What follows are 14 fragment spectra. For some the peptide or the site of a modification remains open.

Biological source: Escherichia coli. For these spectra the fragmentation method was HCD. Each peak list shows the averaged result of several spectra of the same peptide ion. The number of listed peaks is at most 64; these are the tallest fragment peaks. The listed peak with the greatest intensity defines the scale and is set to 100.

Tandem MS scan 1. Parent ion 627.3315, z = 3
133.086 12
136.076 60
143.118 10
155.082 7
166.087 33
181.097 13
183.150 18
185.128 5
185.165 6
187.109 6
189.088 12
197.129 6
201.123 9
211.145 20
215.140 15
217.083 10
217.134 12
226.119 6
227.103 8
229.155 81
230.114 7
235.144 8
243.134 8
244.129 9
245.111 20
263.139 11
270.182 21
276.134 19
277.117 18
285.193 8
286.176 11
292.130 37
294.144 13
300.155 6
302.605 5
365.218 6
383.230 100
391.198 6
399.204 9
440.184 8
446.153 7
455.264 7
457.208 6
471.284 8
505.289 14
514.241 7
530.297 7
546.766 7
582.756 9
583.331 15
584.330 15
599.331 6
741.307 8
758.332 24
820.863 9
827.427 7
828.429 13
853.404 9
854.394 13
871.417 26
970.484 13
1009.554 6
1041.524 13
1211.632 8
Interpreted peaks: 166.087 -> y1 +F; 294.144 -> y2 +Q; 457.208 -> y3 +Y; 758.332 -> b8; 871.417 -> b9 +I; 970.484 -> b10 +V; 1041.524 -> b11 +A; 1211.632 -> b13 +LG; 276.134 -> y2-H2O; 277.117 -> y2-NH3; 440.184 -> y3-NH3; 741.307 -> b8-NH3; 853.404 -> b9-H2O; 854.394 -> b9-NH3; 270.182 -> int. GLV; 391.198 -> int. VYQ; 446.153 -> int. NTDD; 136.076 -> imm(Y)
Likeliest peptide: AAGINTDDIVALGLVYQF, 90%

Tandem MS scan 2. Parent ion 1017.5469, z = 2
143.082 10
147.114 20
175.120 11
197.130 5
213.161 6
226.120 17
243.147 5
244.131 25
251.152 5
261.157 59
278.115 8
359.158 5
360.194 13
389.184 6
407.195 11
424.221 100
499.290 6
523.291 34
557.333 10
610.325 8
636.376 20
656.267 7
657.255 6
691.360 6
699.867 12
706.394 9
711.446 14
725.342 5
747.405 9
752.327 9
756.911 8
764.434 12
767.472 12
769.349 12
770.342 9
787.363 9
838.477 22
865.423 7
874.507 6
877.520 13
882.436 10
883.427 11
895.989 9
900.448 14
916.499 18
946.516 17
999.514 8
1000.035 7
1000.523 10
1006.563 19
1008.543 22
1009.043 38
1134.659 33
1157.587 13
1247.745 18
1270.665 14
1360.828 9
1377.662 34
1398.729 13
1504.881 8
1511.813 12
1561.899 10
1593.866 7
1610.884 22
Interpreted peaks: 147.114 -> y1 +K; 261.157 -> y2 +N; 424.221 -> y3 +Y; 523.291 -> y4 +V; 636.376 -> y5 +L; 764.434 -> y6 +Q; 877.520 -> y7 +L; 1006.563 -> y8 +E; 1134.659 -> y9 +K; 1247.745 -> y10 +I; 1360.828 -> y11 +L; 1504.881 -> y13 +GS; 1561.899 -> y14 +G; 838.477 -> y15++ +N; 895.989 -> y16++ +D; 946.516 -> y17++ +T; 143.082 -> b2 +AA; 244.131 -> b3 +T; 359.158 -> b4 +D; 787.363 -> b9; 900.448 -> b10 +I; 1157.587 -> b12 +KE; 1270.665 -> b13 +L; 1398.729 -> b14 +Q; 699.867 -> b14++; 1511.813 -> b15 +L; 1610.884 -> b16 +V; 243.147 -> y2-H2O; 407.195 -> y3-NH3; 747.405 -> y6-NH3; 226.120 -> b3-H2O; 656.267 -> b8-H2O; 657.255 -> b8-NH3; 769.349 -> b9-H2O; 770.342 -> b9-NH3; 882.436 -> b10-H2O; 883.427 -> b10-NH3; 691.360 -> b14-NH3++; 1593.866 -> b16-NH3; 1008.543 -> parent-H2O++; 1009.043 -> parent-NH3++; 213.161 -> int. LV; 278.115 -> int. YN; 499.290 -> int. KELQ
Likeliest peptide: AATDNGGSLIKELQLVYNK, 99%

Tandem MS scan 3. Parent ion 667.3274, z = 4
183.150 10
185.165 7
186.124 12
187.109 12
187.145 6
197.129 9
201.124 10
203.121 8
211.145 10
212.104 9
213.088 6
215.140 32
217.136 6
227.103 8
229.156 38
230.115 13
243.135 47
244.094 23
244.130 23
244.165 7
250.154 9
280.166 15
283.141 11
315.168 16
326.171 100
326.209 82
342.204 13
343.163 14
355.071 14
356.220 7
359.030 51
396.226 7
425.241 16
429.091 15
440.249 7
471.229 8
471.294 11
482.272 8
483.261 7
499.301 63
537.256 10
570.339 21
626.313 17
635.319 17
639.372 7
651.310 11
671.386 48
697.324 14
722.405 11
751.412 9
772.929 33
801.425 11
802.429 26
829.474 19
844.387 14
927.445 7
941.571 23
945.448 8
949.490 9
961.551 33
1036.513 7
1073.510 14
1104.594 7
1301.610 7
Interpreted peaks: 499.301 -> y4; 250.154 -> y4++; 570.339 -> y5 +A; 671.386 -> y6 +T; 802.429 -> y7 +M; 949.490 -> y8 +F; 1036.513 -> y9 +S; 471.229 -> b4; 697.324 -> b6 +PE; 844.387 -> b7 +F; 945.448 -> b8 +T; 1073.510 -> b9 +Q; 537.256 -> b9++; 1301.610 -> b11 +ID; 651.310 -> b11++; 482.272 -> y4-NH3; 927.445 -> b8-H2O; 396.226 -> int. APQV
Likeliest peptide: ADRQPEFTQIDVETSFMTAPQVR, 99%

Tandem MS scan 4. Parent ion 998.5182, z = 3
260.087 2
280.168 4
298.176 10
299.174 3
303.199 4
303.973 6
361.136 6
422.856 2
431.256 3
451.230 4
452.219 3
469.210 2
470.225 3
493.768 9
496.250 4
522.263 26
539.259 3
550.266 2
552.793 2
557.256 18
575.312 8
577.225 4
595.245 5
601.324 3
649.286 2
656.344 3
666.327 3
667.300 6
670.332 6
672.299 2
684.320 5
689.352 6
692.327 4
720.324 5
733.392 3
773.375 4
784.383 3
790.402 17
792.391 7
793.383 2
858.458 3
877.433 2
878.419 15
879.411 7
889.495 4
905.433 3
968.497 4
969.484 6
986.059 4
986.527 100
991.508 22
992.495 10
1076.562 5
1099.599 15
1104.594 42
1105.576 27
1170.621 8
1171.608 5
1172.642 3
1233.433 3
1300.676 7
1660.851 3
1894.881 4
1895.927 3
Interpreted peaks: 303.199 -> y3 +VGK; 431.256 -> y5 +GA; 575.312 -> y7 +GS; 689.352 -> y8 +N; 790.402 -> y9 +T; 889.495 -> y10 +V; 986.527 -> y11 +P; 493.768 -> y11++; 1099.599 -> y12 +I; 1170.621 -> y13 +A; 451.230 -> b4; 522.263 -> b5 +A; 878.419 -> b9; 991.508 -> b10 +I; 496.250 -> b10++; 1104.594 -> b11 +L; 552.793 -> b11++; 601.324 -> b12++ +P; 1300.676 -> b13 +V; 1660.851 -> b17; 1894.881 -> b19 +YA; 773.375 -> y9-NH3; 968.497 -> y11-H2O; 969.484 -> y11-NH3; 992.495 -> parent-H2O+++; 260.087 -> int. SGD; 280.168 -> int. PVT-H2O; 298.176 -> int. PVT; 361.136 -> int. TSGD; 557.256 -> int. PVTSGD; 299.174 -> int. PVT M+1; 879.411 -> b9 M+1; 1171.608 -> y13 M+1
Likeliest peptide: AELHAPAGMILPVTSGDYAIPVTNGSGAVGK, 99%

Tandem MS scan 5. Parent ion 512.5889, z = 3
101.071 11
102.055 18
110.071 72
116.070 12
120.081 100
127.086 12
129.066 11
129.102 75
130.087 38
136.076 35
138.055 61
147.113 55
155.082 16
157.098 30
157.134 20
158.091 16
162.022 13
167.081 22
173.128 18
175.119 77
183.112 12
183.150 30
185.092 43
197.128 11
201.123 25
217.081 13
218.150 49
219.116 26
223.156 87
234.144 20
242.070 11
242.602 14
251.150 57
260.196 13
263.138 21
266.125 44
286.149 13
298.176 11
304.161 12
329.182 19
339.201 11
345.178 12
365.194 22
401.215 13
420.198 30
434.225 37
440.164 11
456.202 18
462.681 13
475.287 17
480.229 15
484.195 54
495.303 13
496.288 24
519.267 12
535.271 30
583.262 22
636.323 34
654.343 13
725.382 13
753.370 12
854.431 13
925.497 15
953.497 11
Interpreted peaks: 147.113 -> y1 +K; 218.150 -> y2 +A; 434.225 -> y4 +SE; 535.271 -> y5 +T; 636.323 -> y6 +T; 854.431 -> y8 +AF; 953.497 -> y9 +V; 484.195 -> b5; 242.602 -> b5++; 583.262 -> b6 +V; 753.370 -> b8 +VA; 129.102 -> y1-H2O; 130.087 -> y1-NH3; 201.123 -> y2-NH3; 329.182 -> y3-H2O; 155.082 -> b2-CH4SO; 420.198 -> b5-CH4SO; 519.267 -> b6-CH4SO; 456.202 -> a5; 725.382 -> a8; 266.125 -> int. GAH; 365.194 -> int. GAHV; 102.055 -> imm(E); 110.071 -> imm(H); 120.081 -> imm(F)
Likeliest peptide: AM[+15.9949]GAHVVAFTTSEAK, 99%

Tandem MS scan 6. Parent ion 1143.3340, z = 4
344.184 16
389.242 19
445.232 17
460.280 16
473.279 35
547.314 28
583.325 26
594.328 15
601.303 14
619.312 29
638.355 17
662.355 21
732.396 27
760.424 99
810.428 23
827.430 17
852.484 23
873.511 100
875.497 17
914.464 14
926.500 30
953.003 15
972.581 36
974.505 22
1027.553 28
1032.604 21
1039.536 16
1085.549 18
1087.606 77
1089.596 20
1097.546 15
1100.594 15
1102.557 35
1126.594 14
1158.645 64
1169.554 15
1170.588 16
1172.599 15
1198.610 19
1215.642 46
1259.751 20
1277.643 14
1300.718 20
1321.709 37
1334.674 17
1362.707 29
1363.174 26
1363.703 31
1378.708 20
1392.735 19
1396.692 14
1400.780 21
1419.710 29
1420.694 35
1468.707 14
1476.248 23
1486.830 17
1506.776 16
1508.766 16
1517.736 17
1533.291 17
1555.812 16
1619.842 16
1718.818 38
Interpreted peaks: 389.242 -> y3 +LEK; 460.280 -> y4 +A; 547.314 -> y5 +S; 760.424 -> y7 +VN; 873.511 -> y8 +I; 972.581 -> y9 +V; 1087.606 -> y10 +D; 1158.645 -> y11 +A; 1321.709 -> y12 +Y; 1392.735 -> y13 +A; 1555.812 -> y14 +Y; 1170.588 -> y21++; 1277.643 -> y23++ +DV; 1419.710 -> y26++ +NGL; 1476.248 -> y27++ +L; 619.312 -> b6; 732.396 -> b7 +I; 974.505 -> b9 +NQ; 1102.557 -> b10 +Q; 1215.642 -> b11 +L; 1378.708 -> b12 +Y; 1506.776 -> b13 +Q; 1619.842 -> b14 +L; 601.303 -> b6-H2O; 1198.610 -> b11-NH3
Likeliest peptide: ALAFSEINQQLYQLLNGLDVVYHAQGEYAYADVIVNSALEK, 99%

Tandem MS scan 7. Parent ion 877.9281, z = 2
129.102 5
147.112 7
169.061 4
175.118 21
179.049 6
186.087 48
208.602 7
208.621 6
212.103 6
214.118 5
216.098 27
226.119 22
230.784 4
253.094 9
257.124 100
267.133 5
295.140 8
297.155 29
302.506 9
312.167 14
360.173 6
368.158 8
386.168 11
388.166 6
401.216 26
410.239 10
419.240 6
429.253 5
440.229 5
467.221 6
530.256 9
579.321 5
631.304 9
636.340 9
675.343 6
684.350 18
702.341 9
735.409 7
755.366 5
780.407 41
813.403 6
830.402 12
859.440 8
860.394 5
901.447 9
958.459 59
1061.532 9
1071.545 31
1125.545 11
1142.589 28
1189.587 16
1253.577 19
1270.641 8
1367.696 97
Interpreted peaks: 175.118 -> y1 +R; 401.216 -> y3 +PE; 530.256 -> y4 +E; 631.304 -> y5 +T; 702.341 -> y6 +A; 830.402 -> y7 +Q; 901.447 -> y8 +A; 958.459 -> y9 +G; 1071.545 -> y10 +L; 1142.589 -> y11 +A; 1270.641 -> y12 +Q; 1367.696 -> y13 +P; 684.350 -> y13++; 186.087 -> b2 +AN; 257.124 -> b3 +A; 388.166 -> b4 +M; 1125.545 -> y11-NH3; 675.343 -> y13-H2O++; 169.061 -> b2-NH3; 360.173 -> a4; 226.119 -> int. PQ; 297.155 -> int. PQA; 410.239 -> int. PQAL
Likeliest peptide: ANAMPQALGAQATEPER, 99%

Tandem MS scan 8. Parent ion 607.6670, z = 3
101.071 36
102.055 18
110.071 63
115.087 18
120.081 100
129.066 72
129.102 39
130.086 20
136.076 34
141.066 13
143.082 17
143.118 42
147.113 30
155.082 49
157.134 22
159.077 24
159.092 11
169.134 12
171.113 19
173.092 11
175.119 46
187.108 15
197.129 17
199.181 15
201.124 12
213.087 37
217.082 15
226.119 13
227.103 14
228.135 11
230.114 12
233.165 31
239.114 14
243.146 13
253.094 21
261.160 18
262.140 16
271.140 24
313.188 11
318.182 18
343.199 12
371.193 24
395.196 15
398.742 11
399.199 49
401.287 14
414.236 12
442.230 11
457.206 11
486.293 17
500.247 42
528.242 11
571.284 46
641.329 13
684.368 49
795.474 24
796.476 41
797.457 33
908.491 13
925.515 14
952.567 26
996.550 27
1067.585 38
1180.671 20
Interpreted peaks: 147.113 -> y1 +K; 262.140 -> y2 +D; 399.199 -> y3 +H; 500.247 -> y4 +T; 571.284 -> y5 +A; 684.368 -> y6 +L; 797.457 -> y7 +I; 925.515 -> y8 +Q; 996.550 -> y9 +A; 1067.585 -> y10 +A; 1180.671 -> y11 +L; 129.066 -> b2 +AG; 271.140 -> b4 +AA; 457.206 -> b6 +N[+0.9840]A; 528.242 -> b7 +A; 641.329 -> b8 +L; 129.102 -> y1-H2O; 130.086 -> y1-NH3; 908.491 -> y8-NH3; 101.071 -> a2; 243.146 -> a4; 313.188 -> int. AQI; 371.193 -> int. N[+0.9840]AAL; 110.071 -> imm(H)
Likeliest peptide: AGAAN[+0.9840]AALLAAQILATHDK, 99%

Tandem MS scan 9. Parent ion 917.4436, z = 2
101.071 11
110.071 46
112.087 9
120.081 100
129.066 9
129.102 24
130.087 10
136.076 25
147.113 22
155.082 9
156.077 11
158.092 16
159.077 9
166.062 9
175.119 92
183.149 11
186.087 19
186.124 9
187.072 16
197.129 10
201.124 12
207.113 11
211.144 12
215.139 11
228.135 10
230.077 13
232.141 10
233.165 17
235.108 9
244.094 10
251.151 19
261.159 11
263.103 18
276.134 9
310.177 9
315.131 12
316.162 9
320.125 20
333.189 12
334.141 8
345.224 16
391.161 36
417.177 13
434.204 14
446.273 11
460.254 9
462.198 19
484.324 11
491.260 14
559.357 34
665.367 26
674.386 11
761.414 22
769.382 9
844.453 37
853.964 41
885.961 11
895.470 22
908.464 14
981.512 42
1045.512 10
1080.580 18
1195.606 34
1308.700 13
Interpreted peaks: 175.119 -> y1 +R; 232.141 -> y2 +G; 333.189 -> y3 +T; 446.273 -> y4 +L; 559.357 -> y5 +L; 674.386 -> y6 +D; 761.414 -> y7 +S; 1045.512 -> y9 +HM[+15.9949]; 129.066 -> b2 +AG; 276.134 -> b3 +F; 391.161 -> b4 +D; 462.198 -> b5 +A; 158.092 -> y1-NH3; 316.162 -> y3-NH3; 844.453 -> y8-CH4SO; 981.512 -> y9-CH4SO; 1080.580 -> y10-CH4SO; 1195.606 -> y11-CH4SO; 1308.700 -> y12-CH4SO; 101.071 -> a2; 434.204 -> a5; 320.125 -> int. GFD; 334.141 -> int. FDA; 110.071 -> imm(H); 112.087 -> imm(R-NH3); 120.081 -> imm(F)
Likeliest peptide: AGFDAIDVHM[+15.9949]SDLLTGR, 99%

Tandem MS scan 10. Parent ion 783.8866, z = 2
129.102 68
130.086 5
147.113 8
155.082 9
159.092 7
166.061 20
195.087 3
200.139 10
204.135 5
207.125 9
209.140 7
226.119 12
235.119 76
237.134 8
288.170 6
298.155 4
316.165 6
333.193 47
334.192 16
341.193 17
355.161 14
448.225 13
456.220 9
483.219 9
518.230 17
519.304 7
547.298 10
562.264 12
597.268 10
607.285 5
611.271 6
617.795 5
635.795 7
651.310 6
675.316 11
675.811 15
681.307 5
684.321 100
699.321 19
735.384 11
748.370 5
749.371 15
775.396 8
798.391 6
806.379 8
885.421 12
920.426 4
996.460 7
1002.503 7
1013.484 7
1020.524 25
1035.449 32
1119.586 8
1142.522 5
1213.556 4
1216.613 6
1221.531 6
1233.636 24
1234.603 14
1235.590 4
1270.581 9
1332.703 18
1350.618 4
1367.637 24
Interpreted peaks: 147.113 -> y1 +K; 333.193 -> y2 +W; 448.225 -> y3 +D; 562.264 -> y4 +N; 699.321 -> y5 +H; 798.391 -> y6 +V; 885.421 -> y7 +S; 1013.484 -> y8 +Q; 1142.522 -> y9 +E; 1213.556 -> y10 +A; 607.285 -> y10++; 1270.581 -> y11 +G; 635.795 -> y11++; 1367.637 -> y12 +P; 684.321 -> y12++; 748.370 -> y13++ +K; 200.139 -> b2 +AK; 617.795 -> b12++; 129.102 -> y1-H2O; 130.086 -> y1-NH3; 316.165 -> y2-NH3; 681.307 -> y5-H2O; 996.460 -> y8-NH3; 1350.618 -> y12-NH3; 675.316 -> y12-H2O++; 675.811 -> y12-NH3++; 155.082 -> int. PG; 209.140 -> int. VH-CO; 226.119 -> int. PGA; 237.134 -> int. VH; 355.161 -> int. PGAE; 483.219 -> int. PGAEQ; 159.092 -> imm(W); 334.192 -> y2 M+1
Likeliest peptide: AKPGAEQSVHNDWK, 99%

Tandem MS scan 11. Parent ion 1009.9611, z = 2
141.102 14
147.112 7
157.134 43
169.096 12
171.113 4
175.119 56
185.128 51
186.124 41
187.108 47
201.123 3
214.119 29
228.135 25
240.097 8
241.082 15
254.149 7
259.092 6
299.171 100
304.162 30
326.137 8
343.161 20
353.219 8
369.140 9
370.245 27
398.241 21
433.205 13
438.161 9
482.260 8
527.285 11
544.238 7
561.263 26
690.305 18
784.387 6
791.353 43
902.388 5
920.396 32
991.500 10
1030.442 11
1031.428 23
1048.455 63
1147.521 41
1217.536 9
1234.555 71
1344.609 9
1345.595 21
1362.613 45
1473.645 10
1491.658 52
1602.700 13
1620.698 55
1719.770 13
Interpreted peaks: 175.119 -> y1 +R; 304.162 -> y2 +E; 433.205 -> y3 +E; 561.263 -> y4 +Q; 690.305 -> y5 +E; 791.353 -> y6 +T; 920.396 -> y7 +E; 1048.455 -> y8 +Q; 1147.521 -> y9 +V; 1234.555 -> y10 +S; 1362.613 -> y11 +Q; 1491.658 -> y12 +E; 1620.698 -> y13 +E; 1719.770 -> y14 +V; 185.128 -> b2 +AL; 544.238 -> y4-NH3; 902.388 -> y7-H2O; 1030.442 -> y8-H2O; 1031.428 -> y8-NH3; 1217.536 -> y10-NH3; 1344.609 -> y11-H2O; 1345.595 -> y11-NH3; 1473.645 -> y12-H2O; 1602.700 -> y13-H2O; 157.134 -> a2; 169.096 -> int. SV-H2O; 187.108 -> int. SV; 228.135 -> int. VQ; 241.082 -> int. EE-H2O; 259.092 -> int. EE
Likeliest peptide: ALN[+0.9840]VEEQSVQETEQEER, 99%

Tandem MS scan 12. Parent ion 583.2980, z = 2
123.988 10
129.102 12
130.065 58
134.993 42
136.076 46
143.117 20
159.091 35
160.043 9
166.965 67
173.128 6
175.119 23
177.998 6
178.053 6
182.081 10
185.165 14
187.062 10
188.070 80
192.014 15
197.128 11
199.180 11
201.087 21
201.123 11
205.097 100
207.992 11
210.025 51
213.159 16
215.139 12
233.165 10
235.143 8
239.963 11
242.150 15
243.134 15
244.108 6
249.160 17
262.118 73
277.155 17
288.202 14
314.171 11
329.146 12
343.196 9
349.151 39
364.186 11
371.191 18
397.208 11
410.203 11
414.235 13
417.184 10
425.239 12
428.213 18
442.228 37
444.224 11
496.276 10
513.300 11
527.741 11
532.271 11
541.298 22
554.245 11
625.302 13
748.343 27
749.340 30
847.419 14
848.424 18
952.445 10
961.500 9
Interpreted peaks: 205.097 -> y1 +W; 262.118 -> y2 +G; 349.151 -> y3 +S; 625.302 -> y5 +YL; 242.150 -> b3 +AGI; 371.191 -> b4 +E; 442.228 -> b5 +A; 541.298 -> b6 +V; 961.500 -> b10; 244.108 -> y2-H2O; 444.224 -> y4-H2O; 343.196 -> a4; 414.235 -> a5; 513.300 -> a6; 314.171 -> int. IEA; 364.186 -> int. YLS; 136.076 -> imm(Y); 159.091 -> imm(W)
Likeliest peptide: AGIEAVYLSGW, 99%

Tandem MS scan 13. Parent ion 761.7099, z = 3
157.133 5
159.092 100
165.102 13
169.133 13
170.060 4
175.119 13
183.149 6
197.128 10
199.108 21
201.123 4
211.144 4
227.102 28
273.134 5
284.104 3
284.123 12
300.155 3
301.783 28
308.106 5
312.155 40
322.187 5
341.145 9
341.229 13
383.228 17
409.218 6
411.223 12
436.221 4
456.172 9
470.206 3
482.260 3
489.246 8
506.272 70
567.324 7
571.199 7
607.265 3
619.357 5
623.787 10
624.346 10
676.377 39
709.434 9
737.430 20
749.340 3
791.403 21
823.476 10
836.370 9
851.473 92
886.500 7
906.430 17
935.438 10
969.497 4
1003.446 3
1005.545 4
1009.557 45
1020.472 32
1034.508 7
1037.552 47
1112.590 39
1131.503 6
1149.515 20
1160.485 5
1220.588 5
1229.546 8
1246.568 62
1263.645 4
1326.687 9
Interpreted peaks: 175.119 -> y1 +R; 322.187 -> y2 +F; 409.218 -> y3 +S; 506.272 -> y4 +P; 619.357 -> y5 +L; 676.377 -> y6 +G; 791.403 -> y7 +D; 906.430 -> y8 +D; 1020.472 -> y9 +N; 1149.515 -> y10 +E; 1246.568 -> y11 +P; 623.787 -> y11++; 341.229 -> b3 +ALR; 567.324 -> b5 +PE; 624.346 -> b6 +G; 737.430 -> b7 +I; 851.473 -> b8 +N; 1037.552 -> b9 +W; 1263.645 -> b11 +PE; 489.246 -> y4-NH3; 1003.446 -> y9-NH3; 1131.503 -> y10-H2O; 1229.546 -> y11-NH3; 157.133 -> a2; 709.434 -> a7; 823.476 -> a8; 1009.557 -> a9; 183.149 -> int. LP-CO; 199.108 -> int. PE-CO; 211.144 -> int. LP; 227.102 -> int. PE; 284.123 -> int. PEG; 300.155 -> int. EGI; 341.145 -> int. PEN; 456.172 -> int. PEND; 571.199 -> int. PENDD; 159.092 -> imm(W)
Likeliest peptide: ALRPEGINWPENDDGLPSFR, 99%

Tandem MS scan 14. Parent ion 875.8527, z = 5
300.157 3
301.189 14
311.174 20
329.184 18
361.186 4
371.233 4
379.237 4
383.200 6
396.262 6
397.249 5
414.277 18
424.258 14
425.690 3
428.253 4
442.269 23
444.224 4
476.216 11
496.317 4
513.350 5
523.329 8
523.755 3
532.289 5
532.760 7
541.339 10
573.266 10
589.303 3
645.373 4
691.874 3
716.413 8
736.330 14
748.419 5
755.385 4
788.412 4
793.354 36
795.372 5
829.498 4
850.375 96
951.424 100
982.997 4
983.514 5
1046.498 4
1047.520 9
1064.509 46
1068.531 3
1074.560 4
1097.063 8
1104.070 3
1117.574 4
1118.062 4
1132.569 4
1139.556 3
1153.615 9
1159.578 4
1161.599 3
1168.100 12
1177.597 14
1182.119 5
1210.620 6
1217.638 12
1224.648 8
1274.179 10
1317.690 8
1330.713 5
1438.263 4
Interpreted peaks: 329.184 -> b4; 442.269 -> b5 +L; 541.339 -> b6 +V; 691.874 -> b14++; 748.419 -> b15++ +L; 311.174 -> b4-H2O; 424.258 -> b5-H2O; 523.329 -> b6-H2O; 301.189 -> a4; 414.277 -> a5; 513.350 -> a6
Likeliest peptide: AGSLLVTSADRPDVLVAAC[+57.0215]LAAMN[+0.9840]GVEIGALLLTGGYEMDARI, 50% or AGSLLVTSADRPDVLVAAC[+57.0215]LAAMNGVEIGALLLTGGYEMDAR[+0.9840]I, 5%